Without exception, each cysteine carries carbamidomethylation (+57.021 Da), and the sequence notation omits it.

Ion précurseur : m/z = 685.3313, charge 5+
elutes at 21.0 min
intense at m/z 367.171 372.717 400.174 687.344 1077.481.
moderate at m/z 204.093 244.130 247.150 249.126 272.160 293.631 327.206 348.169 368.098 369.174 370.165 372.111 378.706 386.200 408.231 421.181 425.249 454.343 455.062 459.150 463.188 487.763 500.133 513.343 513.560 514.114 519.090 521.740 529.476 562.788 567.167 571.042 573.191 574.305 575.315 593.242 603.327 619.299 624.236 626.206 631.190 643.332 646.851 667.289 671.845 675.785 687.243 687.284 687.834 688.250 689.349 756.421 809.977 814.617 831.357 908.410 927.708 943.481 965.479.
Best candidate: unknown
Measured neutral mass: 3421.620 Da

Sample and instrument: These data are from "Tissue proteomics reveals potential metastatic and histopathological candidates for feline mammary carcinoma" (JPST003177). Tissue protein extraction and digestion, shotgun LC-MS/MS proteomics. Cleaved with trypsin.